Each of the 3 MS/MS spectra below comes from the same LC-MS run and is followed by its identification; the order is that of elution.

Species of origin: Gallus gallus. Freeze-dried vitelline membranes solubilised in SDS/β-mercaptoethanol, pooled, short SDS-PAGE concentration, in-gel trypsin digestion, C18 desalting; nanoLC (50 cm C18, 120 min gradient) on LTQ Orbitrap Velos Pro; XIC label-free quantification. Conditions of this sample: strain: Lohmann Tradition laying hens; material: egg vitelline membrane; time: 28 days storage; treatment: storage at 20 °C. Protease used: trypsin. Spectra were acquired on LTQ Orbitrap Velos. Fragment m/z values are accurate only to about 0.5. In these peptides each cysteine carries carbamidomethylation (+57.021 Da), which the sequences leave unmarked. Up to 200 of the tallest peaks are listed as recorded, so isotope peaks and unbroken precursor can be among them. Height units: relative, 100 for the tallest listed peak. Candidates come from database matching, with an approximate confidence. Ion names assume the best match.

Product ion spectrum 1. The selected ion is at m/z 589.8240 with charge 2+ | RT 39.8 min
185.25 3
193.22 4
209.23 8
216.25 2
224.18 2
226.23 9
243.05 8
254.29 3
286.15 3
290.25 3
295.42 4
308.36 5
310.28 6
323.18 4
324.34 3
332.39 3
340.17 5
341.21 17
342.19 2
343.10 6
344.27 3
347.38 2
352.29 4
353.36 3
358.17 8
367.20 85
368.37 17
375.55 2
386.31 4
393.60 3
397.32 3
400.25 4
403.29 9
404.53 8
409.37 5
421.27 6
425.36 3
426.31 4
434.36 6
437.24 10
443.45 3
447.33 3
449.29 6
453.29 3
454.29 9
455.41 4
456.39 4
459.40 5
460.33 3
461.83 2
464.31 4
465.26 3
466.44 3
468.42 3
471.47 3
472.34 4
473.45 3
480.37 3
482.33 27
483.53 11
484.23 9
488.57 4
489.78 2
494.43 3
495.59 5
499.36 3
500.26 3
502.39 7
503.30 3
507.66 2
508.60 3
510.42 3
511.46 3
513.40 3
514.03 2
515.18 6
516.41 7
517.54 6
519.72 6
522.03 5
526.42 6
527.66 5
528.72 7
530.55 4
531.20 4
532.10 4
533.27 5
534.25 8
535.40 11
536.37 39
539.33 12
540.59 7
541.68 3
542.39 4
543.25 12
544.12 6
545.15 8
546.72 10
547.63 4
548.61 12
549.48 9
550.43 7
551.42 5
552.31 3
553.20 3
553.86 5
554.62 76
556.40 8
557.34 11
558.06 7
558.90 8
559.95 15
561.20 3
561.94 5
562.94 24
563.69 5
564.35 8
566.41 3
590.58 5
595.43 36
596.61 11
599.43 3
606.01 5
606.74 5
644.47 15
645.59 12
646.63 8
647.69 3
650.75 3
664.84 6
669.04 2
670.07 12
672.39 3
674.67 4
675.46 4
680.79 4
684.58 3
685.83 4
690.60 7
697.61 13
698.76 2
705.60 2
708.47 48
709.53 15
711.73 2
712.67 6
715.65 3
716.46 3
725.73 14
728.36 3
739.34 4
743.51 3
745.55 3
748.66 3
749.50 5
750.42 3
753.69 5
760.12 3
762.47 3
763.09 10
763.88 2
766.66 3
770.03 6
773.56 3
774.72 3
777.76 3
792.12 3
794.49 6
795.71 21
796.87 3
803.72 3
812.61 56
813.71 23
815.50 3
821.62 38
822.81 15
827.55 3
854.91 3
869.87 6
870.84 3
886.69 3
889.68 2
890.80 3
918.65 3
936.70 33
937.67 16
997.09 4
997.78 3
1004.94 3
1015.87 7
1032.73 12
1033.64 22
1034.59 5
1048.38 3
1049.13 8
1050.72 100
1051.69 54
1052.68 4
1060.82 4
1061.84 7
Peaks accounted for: y2 = 310.28; y3 = 367.20; y4 = 482.33; y5 = 595.43; y6 = 708.47; y7 = 821.62; y8 = 936.70; y9 = 1050.72; b3 = 358.17; b4 = 471.47; b6 = 697.61; b7 = 812.61; b9 = 1032.73; y8-H2O = 918.65; y9-NH3 = 1033.64; b2-NH3 = 226.23; b3-NH3 = 341.21; b4-NH3 = 454.29; b5-H2O = 566.41; y3 13C = 368.37; y5 13C = 596.61; b6 13C = 698.76; y6 13C = 709.53; b7 13C = 813.71; y7 13C = 822.81; y8 13C = 937.67; y9-NH3 13C = 1034.59; y9 13C = 1051.69
Peptide: KNDLILDGYK (99%)
Theoretical neutral mass: 1177.6343 Da

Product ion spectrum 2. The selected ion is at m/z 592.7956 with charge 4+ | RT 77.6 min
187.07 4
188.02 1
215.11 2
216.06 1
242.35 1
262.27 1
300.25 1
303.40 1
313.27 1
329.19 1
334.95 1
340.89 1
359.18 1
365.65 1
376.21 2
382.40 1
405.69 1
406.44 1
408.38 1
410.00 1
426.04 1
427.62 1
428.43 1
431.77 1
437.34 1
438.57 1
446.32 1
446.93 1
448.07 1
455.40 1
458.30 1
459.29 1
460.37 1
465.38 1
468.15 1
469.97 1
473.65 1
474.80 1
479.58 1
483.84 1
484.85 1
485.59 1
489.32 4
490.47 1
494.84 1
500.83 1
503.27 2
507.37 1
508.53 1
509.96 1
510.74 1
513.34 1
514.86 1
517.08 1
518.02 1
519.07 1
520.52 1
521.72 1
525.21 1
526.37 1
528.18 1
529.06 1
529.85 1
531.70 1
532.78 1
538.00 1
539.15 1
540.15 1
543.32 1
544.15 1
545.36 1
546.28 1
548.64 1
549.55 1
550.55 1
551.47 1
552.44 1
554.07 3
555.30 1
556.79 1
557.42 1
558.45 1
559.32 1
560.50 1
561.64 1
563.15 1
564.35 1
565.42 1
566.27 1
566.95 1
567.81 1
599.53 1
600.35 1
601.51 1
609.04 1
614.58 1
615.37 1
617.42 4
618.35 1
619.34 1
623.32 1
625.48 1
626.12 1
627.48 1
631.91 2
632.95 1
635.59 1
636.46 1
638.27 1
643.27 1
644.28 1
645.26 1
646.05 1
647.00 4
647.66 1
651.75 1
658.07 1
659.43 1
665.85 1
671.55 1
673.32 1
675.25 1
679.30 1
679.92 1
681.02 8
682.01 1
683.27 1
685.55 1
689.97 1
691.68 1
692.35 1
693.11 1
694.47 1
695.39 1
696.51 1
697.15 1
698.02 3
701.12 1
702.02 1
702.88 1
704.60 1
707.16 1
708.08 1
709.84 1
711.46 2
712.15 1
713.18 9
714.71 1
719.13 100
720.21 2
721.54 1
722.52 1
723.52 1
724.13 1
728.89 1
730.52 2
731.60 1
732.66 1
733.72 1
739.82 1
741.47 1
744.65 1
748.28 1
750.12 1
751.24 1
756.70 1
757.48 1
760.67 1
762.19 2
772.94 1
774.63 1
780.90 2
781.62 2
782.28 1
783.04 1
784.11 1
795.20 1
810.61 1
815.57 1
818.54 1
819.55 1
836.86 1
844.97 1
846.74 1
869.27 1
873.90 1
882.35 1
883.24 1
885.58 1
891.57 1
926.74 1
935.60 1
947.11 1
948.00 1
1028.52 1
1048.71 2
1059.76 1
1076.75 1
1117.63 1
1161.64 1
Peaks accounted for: y9++ = 554.07; y10++ = 647.00; y16+++ = 681.02; y17+++ = 719.13; a2 = 187.07
Peptide: TINFEKLTEWTNPNTM[Oxidation]EKR (90%)
Theoretical neutral mass: 2367.1529 Da

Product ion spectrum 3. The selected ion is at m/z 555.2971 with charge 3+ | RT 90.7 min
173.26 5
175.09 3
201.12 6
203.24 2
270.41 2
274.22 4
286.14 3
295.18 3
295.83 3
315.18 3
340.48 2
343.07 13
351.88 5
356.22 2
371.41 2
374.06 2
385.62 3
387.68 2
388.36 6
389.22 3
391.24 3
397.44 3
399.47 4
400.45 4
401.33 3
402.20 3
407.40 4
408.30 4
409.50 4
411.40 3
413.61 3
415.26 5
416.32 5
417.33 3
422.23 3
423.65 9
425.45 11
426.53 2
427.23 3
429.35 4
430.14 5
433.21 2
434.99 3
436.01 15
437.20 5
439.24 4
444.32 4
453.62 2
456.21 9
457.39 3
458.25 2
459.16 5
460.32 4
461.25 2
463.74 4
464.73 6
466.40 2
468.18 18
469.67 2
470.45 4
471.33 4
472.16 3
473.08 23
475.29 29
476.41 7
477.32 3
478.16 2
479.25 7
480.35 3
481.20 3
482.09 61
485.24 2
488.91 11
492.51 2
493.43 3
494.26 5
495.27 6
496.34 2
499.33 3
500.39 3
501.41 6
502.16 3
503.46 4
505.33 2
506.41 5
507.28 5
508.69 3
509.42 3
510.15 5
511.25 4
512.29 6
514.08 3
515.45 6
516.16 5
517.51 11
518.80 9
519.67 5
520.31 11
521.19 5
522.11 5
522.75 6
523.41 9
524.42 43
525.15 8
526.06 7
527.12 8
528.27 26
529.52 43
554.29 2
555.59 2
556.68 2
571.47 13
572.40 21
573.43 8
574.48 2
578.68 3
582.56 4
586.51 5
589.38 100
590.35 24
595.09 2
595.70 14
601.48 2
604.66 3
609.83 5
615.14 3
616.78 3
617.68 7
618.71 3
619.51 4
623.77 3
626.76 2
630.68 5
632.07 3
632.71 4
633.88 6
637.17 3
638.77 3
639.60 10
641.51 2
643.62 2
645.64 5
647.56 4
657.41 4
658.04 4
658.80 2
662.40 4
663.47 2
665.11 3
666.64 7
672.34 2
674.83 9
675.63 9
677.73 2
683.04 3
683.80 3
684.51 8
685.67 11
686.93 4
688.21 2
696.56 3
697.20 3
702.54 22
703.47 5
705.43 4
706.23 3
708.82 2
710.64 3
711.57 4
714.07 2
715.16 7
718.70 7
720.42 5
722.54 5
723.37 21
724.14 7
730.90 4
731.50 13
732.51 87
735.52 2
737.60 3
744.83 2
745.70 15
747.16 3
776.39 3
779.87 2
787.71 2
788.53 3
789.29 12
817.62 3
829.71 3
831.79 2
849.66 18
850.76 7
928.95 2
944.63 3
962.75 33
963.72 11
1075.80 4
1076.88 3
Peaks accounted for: y3 = 388.36; y4 = 475.29; y5 = 589.38; y6 = 702.54; y9++ = 523.41; y12++ = 731.50; y13++ = 789.29; b2 = 203.24; b4 = 506.41; b5 = 619.51; b7 = 849.66; b7++ = 425.45; b8 = 962.75; b8++ = 482.09; b9 = 1075.80; b10++ = 595.70; b13++ = 745.70; y5-NH3 = 572.40; y6-H2O = 684.51; b9-H2O++ = 529.52; y8++ or b8-H2O++ = 473.08; y4 13C = 476.41; y5-NH3 13C = 573.43; y5 13C = 590.35; b7 13C = 850.76; b8 13C = 963.72; b9 13C = 1076.88
Peptide: SDFRLTELLNSNVR (99%)
Theoretical neutral mass: 1662.8689 Da